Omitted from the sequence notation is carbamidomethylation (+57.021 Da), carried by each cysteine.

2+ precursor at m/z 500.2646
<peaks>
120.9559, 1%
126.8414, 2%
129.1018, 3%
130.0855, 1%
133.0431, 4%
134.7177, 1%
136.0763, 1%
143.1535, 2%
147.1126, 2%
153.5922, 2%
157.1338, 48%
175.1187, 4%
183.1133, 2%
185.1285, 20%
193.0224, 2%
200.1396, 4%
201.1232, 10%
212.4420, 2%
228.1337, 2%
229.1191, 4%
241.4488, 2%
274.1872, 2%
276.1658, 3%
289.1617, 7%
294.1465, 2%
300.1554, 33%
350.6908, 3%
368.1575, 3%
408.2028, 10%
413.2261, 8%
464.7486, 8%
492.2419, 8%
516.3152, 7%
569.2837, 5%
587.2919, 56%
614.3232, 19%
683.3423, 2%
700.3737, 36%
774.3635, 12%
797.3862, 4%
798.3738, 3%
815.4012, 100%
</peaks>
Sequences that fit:
#1 ALDLSSHTR [very strong, 99%]
Theoretical neutral mass: 998.5145 Da | Explained intensity: 67% | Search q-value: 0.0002 | Observed mass: 998.515 Da
Assignments: 175.1187 = y1; 276.1658 = y2; 413.2261 = y3; 294.1465 = y5^2; 700.3737 = y6; 350.6908 = y6^2; 815.4012 = y7; 408.2028 = y7^2; 464.7486 = y8^2; 185.1285 = b2; 300.1554 = b3; 683.3423 = y6-NH3; 797.3862 = y7-H2O; 798.3738 = y7-NH3; 157.1338 = a2; 183.1133 = int. LS-H2O; 201.1232 = int. LS; 229.1191 = int. LD

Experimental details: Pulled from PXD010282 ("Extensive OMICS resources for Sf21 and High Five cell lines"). Organisms in this study: Spodoptera frugiperda and Trichoplusia ni. Cleaved with trypsin. The peak lists were processed by MaxQuant, which moves fragments of known charge to their 1+ m/z.